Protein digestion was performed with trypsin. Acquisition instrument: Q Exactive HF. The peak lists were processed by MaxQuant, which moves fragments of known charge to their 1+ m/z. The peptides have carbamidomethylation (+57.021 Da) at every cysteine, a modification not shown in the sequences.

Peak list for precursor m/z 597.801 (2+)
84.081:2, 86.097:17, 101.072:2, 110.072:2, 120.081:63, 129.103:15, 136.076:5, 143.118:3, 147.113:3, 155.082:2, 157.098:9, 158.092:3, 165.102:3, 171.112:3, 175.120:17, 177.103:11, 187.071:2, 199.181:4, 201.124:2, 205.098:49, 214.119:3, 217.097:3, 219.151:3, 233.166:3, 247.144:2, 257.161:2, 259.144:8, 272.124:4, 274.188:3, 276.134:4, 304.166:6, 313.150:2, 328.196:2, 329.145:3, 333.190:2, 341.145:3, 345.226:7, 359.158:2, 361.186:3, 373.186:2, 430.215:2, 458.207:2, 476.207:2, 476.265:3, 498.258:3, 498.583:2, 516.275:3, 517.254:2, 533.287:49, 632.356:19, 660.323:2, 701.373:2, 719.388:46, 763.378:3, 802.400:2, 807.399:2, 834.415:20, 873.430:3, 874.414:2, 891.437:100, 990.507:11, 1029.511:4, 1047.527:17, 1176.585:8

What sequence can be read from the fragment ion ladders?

Taking the precursor at m/z 597.801 with its charge of 2+, we get a neutral mass of 1193.587 Da.

The y ladder begins at 19.018 (water plus a proton) and is read from the C-terminus:
y1 175.120: +156.102 = R
y2 274.188: +99.068 = V
y3 345.226: +71.038 = A
y4 476.265: +131.039 = M
y5 533.287: +57.022 = G
y6 632.356: +99.069 = V
y7 719.388: +87.032 = S
y8 834.415: +115.027 = D
y9 891.437: +57.022 = G
y10 990.507: +99.070 = V
y11 1047.527: +57.020 = G
Last y -> MH+ (whole peptide): 147.07 = F

Start at 1.007 (a proton) and follow the b series from the N-terminus:
b2 205.098: +204.091 = maybe F + G; order not shown
b3 304.166: +99.068 = V
b4 361.186: +57.020 = G

matched_peptide = FGVGDSVGMAVR; calculated_mass = 1193.586 Da.

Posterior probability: 99%
Peak assignments:
120.081,immonium F
129.103,internal GV-28
143.118,internal AV-28
157.098,internal GV
158.092,y1-17
171.112,internal AV
175.120,y1
177.103,a2
205.098,b2
214.119,internal GVG
257.161,y2-17
272.124,internal VGD
274.188,y2
304.166,b3
328.196,y3-17
329.145,internal GVGD
333.190,a4
345.226,y3
359.158,internal VGDS
361.186,b4
458.207,b5-18
476.265,y4
533.287,y5
632.356,y6
701.373,y7-18
719.388,y7
834.415,y8
873.430,y9-18
874.414,y9-17
891.437,y9
990.507,y10
1029.511,y11-18
1047.527,y11